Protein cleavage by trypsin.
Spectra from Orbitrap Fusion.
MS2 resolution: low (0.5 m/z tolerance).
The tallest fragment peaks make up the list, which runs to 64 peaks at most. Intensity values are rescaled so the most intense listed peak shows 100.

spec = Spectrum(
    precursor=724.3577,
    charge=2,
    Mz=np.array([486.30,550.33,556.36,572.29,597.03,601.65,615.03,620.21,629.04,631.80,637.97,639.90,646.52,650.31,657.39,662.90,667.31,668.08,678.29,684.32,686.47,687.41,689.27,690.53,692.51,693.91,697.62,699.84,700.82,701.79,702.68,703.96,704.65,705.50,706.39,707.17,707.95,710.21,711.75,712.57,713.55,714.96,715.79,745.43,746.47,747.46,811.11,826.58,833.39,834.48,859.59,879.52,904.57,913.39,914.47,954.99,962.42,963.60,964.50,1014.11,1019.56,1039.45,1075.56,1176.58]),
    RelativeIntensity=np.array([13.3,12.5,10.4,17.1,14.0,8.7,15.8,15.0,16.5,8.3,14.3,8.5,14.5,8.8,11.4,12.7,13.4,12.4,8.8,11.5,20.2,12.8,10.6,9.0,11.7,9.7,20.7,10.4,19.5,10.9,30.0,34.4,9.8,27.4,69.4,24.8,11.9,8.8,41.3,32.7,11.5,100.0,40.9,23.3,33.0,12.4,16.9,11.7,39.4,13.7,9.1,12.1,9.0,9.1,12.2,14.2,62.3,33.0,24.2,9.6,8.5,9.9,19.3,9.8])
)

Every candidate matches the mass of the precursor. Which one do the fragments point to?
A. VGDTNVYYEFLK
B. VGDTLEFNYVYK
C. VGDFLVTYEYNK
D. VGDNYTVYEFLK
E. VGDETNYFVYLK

The answer is VGDTLEFNYVYK, option B.

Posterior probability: 99%
Marked peaks: 486.30 b5, 572.29 y4, 646.52 y10^2, 686.47 y5, 714.96 precursor-18^2, 833.39 y6, 834.48 y6 iso1, 962.42 y7, 963.60 y7 iso1, 1039.45 b9, 1075.56 y8, 1176.58 y9